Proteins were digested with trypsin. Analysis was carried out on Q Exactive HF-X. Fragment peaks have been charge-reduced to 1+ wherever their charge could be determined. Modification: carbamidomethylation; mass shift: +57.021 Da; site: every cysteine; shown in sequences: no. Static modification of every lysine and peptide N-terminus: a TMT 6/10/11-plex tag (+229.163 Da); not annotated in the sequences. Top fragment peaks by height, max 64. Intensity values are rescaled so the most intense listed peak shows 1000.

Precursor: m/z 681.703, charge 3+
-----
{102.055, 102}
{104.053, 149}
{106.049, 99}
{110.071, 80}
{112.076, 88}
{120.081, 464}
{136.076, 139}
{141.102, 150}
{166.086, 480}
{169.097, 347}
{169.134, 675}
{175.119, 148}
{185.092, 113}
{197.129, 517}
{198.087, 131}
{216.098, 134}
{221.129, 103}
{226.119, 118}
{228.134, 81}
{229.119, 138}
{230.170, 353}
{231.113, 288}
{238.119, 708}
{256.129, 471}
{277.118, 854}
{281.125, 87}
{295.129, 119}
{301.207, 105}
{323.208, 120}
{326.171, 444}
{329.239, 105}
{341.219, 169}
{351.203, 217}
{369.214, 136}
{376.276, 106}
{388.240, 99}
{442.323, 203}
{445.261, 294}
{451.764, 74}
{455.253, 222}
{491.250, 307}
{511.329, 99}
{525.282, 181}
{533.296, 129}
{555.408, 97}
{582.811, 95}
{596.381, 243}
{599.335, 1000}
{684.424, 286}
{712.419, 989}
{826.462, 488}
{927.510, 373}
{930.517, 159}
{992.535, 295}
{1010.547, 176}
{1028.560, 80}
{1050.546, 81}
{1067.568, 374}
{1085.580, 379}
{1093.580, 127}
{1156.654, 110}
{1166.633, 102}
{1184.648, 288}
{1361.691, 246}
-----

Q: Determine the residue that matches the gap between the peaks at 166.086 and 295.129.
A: They sit 129.043 apart, and that matches glutamate (E) (residue mass 129.043).

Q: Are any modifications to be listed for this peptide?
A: Modifications to report: none.

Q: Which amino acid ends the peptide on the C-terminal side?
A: It is phenylalanine (F).

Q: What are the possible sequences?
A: ASGPGLNTTGVPASLPVEF
Conf.: 0.99

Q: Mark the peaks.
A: 102.055 imm. E, 120.081 imm. F, 141.102 int PA-CO, 166.086 y1, 169.097 int PA, 169.134 int VP-CO, 197.129 int VP, 198.087 int NT-H2O, 216.098 int NT, 228.134 int LN, 229.119 int VE, 230.170 intact tag, 238.119 int PAS-H2O, 256.129 int PAS, 277.118 y2-H2O, 295.129 y2, 301.207 b1, 326.171 int PVE, 369.214 int PASL, 388.240 b2, 445.261 b3, 491.250 y4, 599.335 b5, 684.424 a6, 712.419 b6, 826.462 b7, 927.510 b8, 1010.547 b9-H2O, 1028.560 b9, 1067.568 b10-H2O, 1085.580 b10, 1156.654 a11, 1166.633 b11-H2O, 1184.648 b11